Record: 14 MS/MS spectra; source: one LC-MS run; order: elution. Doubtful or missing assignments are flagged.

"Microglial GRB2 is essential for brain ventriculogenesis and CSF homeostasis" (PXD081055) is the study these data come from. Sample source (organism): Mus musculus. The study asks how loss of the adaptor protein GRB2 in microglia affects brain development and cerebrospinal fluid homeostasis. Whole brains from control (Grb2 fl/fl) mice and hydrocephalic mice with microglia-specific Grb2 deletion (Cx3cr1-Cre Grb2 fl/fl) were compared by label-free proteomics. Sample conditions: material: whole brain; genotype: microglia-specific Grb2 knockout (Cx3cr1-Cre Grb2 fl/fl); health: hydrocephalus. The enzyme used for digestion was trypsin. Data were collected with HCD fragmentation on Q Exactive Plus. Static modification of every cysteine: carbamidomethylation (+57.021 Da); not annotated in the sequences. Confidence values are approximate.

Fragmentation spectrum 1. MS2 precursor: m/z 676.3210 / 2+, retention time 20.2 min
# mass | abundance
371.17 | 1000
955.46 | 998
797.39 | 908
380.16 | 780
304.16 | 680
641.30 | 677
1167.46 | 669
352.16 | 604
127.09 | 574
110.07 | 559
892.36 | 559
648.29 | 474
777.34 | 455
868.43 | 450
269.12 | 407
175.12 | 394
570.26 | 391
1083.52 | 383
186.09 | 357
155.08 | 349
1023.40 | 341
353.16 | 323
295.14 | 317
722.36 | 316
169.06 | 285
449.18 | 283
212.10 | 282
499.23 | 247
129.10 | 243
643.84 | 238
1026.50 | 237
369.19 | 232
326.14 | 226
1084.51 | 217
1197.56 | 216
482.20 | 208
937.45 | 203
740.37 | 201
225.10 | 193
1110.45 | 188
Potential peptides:
- GPNGASAGVAAQHSQ: very strong
What each peak is:
mz,ion
371.17,y3
955.46,y10
797.39,y8
380.16,b5-17
641.30,y6
127.09,a2
110.07,H immonium
868.43,y9
269.12,b3
570.26,y5
1083.52,y12
155.08,b2
353.16,y3-18
722.36,y7-18
212.10,internal-PN
499.23,y4
1026.50,y11
326.14,b4
1197.56,y13
482.20,y4-17
937.45,y10-18
740.37,y7
225.10,internal-HS

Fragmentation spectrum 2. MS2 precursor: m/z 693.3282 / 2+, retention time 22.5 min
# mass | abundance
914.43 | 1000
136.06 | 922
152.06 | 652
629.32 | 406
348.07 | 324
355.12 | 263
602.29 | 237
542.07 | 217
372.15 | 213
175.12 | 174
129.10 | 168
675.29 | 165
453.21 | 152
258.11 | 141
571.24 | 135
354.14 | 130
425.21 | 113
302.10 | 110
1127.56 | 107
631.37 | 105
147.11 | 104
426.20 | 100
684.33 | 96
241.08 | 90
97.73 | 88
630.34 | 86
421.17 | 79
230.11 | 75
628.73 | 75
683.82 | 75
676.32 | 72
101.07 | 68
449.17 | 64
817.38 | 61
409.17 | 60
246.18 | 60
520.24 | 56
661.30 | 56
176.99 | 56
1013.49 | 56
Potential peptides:
- QENVPSQPSQDR via the M+1 peak: very strong
What each peak is:
mz,ion
914.43,y8
355.12,b3-17
602.29,y5
372.15,b3
175.12,y1
453.21,b4-18
258.11,b2
354.14,b3-18
1127.56,y10
241.08,b2-17
230.11,a2
683.82,parent-18^2+
101.07,a1
817.38,y7
1013.49,y9

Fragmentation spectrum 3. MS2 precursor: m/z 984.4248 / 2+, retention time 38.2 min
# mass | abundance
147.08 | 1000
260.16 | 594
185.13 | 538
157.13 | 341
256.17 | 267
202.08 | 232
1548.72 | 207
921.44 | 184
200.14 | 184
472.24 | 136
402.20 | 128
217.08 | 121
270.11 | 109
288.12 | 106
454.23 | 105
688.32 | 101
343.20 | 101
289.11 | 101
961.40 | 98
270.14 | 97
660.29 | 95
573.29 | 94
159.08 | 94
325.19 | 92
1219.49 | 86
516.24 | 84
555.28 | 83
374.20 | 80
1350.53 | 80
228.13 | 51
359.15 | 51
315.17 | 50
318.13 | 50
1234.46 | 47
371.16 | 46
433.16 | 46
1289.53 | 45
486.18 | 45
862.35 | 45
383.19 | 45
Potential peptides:
- ALASETN(+0.98)GTDSNGSNSSNIQ: very strong
What each peak is:
mz,ion
147.08,y1
260.16,y2
185.13,b2
157.13,a2
256.17,b3
202.08,internal-SN
200.14,internal-NI-28
472.24,b5
402.20,internal-SSNI
217.08,internal-SE
270.11,internal-ASE-18
288.12,internal-ASE
454.23,b5-18
688.32,b7
343.20,b4
289.11,internal-SNS
961.40,b10
573.29,b6
159.08,internal-AS
325.19,b4-18
555.28,b6-18
374.20,y3
228.13,internal-NI
315.17,internal-SNI
318.13,internal-SET
433.16,internal-SETN(+0.98)

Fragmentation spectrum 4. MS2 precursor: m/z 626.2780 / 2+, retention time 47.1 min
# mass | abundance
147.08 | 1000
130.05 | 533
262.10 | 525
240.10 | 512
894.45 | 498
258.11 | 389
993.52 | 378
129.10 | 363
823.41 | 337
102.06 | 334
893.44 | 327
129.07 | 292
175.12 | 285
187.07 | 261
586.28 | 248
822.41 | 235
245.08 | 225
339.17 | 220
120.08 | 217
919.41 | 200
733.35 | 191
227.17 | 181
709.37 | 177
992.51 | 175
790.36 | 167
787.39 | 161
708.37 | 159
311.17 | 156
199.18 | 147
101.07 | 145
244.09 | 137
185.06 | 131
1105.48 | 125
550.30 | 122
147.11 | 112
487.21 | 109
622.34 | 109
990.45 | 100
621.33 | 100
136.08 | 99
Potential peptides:
- KQN(+0.98)DVFGEADQ: moderate
- KQ(+0.98)NDVFGEADQ: very weak
The fragments leave the site open.
What each peak is for the first candidate:
mz,ion
147.08,y1
130.05,y1-17
262.10,y2
240.10,internal-GEA-18
258.11,internal-GEA
102.06,E immonium
129.07,y1-18
586.28,b5
245.08,y2-17
120.08,F immonium
919.41,b8
733.35,b6
790.36,b7
101.07,Q immonium
244.09,y2-18
1105.48,b10
487.21,b4
990.45,b9

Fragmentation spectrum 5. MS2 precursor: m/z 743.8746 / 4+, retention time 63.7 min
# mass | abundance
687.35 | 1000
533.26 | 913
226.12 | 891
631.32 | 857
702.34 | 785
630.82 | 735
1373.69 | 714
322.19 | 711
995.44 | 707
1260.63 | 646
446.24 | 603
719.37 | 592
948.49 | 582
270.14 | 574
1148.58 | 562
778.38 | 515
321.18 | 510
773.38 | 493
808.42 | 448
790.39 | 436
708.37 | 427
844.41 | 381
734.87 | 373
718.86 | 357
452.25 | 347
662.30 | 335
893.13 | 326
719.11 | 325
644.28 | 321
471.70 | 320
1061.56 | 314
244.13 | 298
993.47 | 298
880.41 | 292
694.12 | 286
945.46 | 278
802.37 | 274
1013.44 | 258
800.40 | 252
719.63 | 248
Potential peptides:
- TPALS(+79.97)PQRPLTTQQPQSGTLKEPDSSK: moderate
- TPALSPQRPLT(+79.97)TQQPQSGTLKEPDSSK: very weak
The fragments leave the site open.
What each peak is for the first candidate:
mz,ion
687.35,y13^2+
533.26,y5
226.12,internal-PQ
1373.69,y13
1260.63,b23-17^2+
270.14,b3
1148.58,y11
321.18,y3
773.38,y7-17
808.42,y22^3+
790.39,y7
452.25,y8^2+
662.30,y6
644.28,y6-18
1061.56,y10
800.40,b14^2+

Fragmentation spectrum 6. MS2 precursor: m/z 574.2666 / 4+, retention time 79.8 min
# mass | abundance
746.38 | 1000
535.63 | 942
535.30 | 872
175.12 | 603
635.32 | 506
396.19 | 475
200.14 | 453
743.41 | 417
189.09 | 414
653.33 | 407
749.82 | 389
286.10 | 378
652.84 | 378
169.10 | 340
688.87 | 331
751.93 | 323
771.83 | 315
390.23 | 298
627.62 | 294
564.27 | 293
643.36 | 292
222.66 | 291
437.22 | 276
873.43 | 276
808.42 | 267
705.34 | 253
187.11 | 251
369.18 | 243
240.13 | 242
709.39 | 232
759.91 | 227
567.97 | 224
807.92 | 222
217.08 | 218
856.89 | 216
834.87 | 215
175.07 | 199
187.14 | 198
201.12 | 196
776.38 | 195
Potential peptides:
- QADVPAAVTDAAATTPAAEDAATK + a calcium ion in place of two protons (+37.947 Da) (site open): weak
What each peak is:
mz,ion
635.32,b7-18
396.19,b4-18
771.83,y16^2+
390.23,y4
437.22,y9^2+
873.43,y9
705.34,y7
187.11,y4-17^2+
369.18,internal-PAAE
240.13,internal-PAA
856.89,y18^2+
776.38,y8

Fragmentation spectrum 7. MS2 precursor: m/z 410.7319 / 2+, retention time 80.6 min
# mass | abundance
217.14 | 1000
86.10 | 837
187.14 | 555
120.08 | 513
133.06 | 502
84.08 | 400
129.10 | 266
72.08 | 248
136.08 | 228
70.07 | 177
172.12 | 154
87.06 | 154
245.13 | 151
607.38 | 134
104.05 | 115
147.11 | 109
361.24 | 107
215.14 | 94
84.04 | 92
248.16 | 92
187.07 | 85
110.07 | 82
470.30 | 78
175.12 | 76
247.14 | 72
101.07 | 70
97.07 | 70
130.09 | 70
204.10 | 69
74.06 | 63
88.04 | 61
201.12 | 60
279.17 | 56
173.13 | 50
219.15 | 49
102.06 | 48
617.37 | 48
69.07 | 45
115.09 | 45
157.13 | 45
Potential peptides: no confident match

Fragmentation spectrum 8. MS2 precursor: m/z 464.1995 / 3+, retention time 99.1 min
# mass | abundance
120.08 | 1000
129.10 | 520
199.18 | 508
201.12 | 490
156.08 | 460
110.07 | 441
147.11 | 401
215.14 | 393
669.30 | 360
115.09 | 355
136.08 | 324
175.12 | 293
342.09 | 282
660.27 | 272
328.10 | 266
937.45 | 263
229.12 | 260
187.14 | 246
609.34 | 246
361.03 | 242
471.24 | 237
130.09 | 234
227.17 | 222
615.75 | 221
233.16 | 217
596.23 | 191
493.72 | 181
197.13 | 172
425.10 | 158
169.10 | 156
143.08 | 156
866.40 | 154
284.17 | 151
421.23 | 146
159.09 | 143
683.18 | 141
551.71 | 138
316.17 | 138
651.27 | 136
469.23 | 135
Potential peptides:
- AAEDEEVPAFFK with a calcium ion in place of two protons (+37.947 Da); the site is not settled: weak
What each peak is:
mz,ion
120.08,F immonium
129.10,y1-18
147.11,y1
115.09,a2
660.27,y11^2+
609.34,y5
130.09,y1-17
615.75,y10-18^2+
493.72,y8-18^2+
143.08,b2
683.18,b6
316.17,internal-PAF
651.27,y11-18^2+

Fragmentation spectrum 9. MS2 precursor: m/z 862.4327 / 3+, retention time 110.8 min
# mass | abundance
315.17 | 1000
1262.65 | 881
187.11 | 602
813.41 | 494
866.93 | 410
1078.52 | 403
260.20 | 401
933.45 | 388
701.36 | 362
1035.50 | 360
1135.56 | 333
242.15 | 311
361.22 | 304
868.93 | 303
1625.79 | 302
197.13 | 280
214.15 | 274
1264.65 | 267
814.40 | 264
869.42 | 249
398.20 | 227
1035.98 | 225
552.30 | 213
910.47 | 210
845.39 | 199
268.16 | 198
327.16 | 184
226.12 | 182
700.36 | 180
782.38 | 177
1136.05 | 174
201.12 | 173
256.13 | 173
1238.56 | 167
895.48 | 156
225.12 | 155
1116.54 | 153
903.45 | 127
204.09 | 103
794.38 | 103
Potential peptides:
- SVQLSWQEPEHPNGVITEYEIK via the M+2 peak: very strong
What each peak is:
mz,ion
315.17,b3
1262.65,y11
187.11,b2
813.41,y14^2+
1078.52,y18^2+
260.20,y2
933.45,y16-17^2+
701.36,b6
242.15,internal-QL
868.93,y15-18^2+
1625.79,y14
214.15,internal-QL-28
869.42,y15-17^2+
552.30,y4
700.36,y12^2+
782.38,y6
201.12,internal-LS
895.48,y7

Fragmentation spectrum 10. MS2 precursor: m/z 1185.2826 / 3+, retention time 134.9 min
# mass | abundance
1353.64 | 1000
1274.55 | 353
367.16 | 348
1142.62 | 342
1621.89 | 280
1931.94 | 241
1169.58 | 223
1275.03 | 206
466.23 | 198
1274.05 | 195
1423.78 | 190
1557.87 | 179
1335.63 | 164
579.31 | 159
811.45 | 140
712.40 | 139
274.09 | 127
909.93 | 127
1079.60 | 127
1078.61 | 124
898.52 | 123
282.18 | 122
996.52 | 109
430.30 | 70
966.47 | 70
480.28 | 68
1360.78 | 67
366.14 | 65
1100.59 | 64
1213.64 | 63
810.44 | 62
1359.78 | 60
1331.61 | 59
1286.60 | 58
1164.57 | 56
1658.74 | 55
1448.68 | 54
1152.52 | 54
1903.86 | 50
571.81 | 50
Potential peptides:
- EAVRPSAVGEGQGDPPGDVLPTPLAPM(+15.99)PLAEVELK via the M+1 peak: strong
What each peak is:
mz,ion
1353.64,b14
367.16,internal-GDPP
1142.62,y10
1621.89,y15
1931.94,b20
466.23,internal-PPGDV
1423.78,y13
1335.63,b14-18
579.31,internal-PPGDVL
811.45,y15^2+
712.40,y13^2+
909.93,b19^2+
1078.61,y10-64
898.52,y8
282.18,internal-PLA
996.52,b10
966.47,b20^2+
480.28,internal-PTPLA
1360.78,y13-64 M+1
1100.59,y21^2+
1213.64,y11
810.44,b8
1359.78,y13-64
1164.57,b12-17
571.81,y10^2+

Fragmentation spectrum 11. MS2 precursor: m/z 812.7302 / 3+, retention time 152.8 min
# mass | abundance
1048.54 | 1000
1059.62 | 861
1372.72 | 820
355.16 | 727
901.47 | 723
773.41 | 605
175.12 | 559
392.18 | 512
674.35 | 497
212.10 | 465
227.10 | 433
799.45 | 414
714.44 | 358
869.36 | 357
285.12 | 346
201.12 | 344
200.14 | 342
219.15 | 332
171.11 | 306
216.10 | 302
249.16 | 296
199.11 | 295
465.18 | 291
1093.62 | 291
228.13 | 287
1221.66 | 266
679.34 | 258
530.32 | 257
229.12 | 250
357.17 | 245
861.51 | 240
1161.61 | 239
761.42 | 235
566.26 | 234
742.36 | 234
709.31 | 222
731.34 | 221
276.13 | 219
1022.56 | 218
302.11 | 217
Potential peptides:
- IYDWMPEQPNIFQVEQLER via the M+1 peak: very strong
What each peak is:
mz,ion
1048.54,y8
1372.72,y11
355.16,internal-PEQ
901.47,y7
773.41,y6
175.12,y1
392.18,b3
674.35,y5
249.16,a2
465.18,internal-YDW
679.34,internal-PEQPNI
357.17,internal-QVE
566.26,internal-PEQPN
709.31,b5

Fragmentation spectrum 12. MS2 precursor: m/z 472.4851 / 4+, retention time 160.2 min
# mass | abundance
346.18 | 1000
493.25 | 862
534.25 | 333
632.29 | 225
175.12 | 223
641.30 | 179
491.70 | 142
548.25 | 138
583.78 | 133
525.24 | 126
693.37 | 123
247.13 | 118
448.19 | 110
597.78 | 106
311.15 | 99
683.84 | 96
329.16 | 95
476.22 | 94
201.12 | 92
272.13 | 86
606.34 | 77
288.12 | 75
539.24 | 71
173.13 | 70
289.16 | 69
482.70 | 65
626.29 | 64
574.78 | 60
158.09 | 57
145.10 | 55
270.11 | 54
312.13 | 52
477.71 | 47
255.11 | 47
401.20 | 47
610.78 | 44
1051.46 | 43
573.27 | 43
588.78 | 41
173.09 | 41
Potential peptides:
- ATDLLLDDSLVSLFGNR with a calcium ion in place of two protons (+37.947 Da) (unlocalised): strong
What each peak is:
mz,ion
346.18,y3
493.25,y4
175.12,y1
693.37,y6
247.13,y4^2+
329.16,y3-17
476.22,y4-17
201.12,internal-SL
272.13,y2-17
606.34,y5
288.12,b3
173.13,internal-SL-28
289.16,y2
158.09,y1-17
145.10,a2
270.11,b3-18
401.20,b4
173.09,b2

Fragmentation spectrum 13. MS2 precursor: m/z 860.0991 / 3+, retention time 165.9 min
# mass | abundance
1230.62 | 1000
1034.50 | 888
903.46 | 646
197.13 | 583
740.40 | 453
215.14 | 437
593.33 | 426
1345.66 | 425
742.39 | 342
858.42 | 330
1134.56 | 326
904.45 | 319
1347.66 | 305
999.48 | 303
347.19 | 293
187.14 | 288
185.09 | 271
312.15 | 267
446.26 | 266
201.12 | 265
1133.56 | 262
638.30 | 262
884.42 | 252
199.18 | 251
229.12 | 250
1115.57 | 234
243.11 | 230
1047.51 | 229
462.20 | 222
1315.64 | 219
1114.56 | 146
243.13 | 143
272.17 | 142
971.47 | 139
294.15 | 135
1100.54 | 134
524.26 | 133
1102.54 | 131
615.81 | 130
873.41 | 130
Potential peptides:
- ITSCLTSLNGALDPVMYFFVAEK via the M+2 peak: very strong
What each peak is:
mz,ion
1230.62,y10
1034.50,y8
903.46,y7
197.13,b2-18
740.40,y6
215.14,b2
593.33,y5
1345.66,y11
347.19,y3
187.14,a2
312.15,internal-DPV
446.26,y4
201.12,internal-SL
1133.56,y9
638.30,internal-PVMYF
229.12,internal-LD
1115.57,y9-18
243.11,internal-NGA
1047.51,b10
462.20,b4
1100.54,b11-18
615.81,y10^2+

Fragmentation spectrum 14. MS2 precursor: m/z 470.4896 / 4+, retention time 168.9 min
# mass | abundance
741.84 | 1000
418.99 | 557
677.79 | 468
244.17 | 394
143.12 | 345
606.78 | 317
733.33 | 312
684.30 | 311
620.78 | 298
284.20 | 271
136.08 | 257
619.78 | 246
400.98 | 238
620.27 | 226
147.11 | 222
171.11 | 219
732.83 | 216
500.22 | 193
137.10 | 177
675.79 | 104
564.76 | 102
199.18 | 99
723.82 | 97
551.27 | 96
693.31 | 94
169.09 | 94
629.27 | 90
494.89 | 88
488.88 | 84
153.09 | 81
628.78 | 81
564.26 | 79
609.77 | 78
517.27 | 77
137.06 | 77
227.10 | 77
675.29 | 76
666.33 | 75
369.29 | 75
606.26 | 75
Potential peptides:
- LGLIPEEFFQFLYPK with a calcium ion in place of two protons (+37.947 Da) (unlocalised): strong
What each peak is:
mz,ion
741.84,y11^2+
244.17,y2
143.12,a2
733.33,y11-17^2+
684.30,y10-18^2+
620.78,y9-17^2+ M+1
284.20,b3
136.08,Y immonium
619.78,y9-18^2+
620.27,y9-17^2+
147.11,y1
171.11,b2
732.83,y11-18^2+
693.31,y10^2+
628.78,y9^2+
227.10,internal-PE